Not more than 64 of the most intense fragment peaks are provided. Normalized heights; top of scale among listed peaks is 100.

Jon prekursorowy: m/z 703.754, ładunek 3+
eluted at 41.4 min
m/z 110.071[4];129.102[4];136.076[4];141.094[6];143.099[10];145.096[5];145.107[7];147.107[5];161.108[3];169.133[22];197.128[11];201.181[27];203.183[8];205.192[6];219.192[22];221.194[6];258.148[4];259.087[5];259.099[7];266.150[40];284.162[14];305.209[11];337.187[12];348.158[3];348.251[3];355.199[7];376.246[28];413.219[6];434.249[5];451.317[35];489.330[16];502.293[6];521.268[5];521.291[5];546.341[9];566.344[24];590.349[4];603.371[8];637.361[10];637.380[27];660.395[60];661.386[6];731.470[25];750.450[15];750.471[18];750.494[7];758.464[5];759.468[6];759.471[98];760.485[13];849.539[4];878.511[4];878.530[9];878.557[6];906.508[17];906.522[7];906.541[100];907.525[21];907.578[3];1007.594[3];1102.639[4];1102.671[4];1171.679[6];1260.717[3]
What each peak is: 451.317 [y1 +K[iTRAQ8plex]], 566.344 [y2 +D], 637.380 [y3 +A], 750.471 [y4 +L], 849.539 [y5 +V], 1007.594 [y7 +SA], 376.246 [b1 +[iTRAQ8plex]-A], 489.330 [b2 +L], 603.371 [b4 +GG], 660.395 [b5 +G], 759.468 [b6 +V], 906.541 [b7 +F], 1102.671 [b9 +PV], 1260.717 [b11 +SA], 1171.679 [b10-H2O], 348.251 [a1], 731.470 [a6], 266.150 [PVS-H2O internal], 284.162 [PVS internal], 355.199 [PVSA internal], 305.209 [tag ion]
Possible sequences:
1. [iTRAQ8plex]-ALGGGVFPVSAVLADK[iTRAQ8plex] (confidence 0.99)
PTMs: an iTRAQ 8-plex tag on the N-terminus and an iTRAQ 8-plex tag on K16 | Elemental formula: C83[13C]14H161N23[15N]2O26 | Calculated monoisotopic mass: 2108.2455 Da | Bond coverage: 12 of 15 | Neutral mass: 2108.240 Da

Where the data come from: Sample origin: Arachis hypogaea. Experimental condition: run type: fraction series; material: shell; extract: high-pH reversed-phase peptide fraction; itraq channels: mixed treatment conditions. Proteins were digested with trypsin. Instrument = TripleTOF 5600.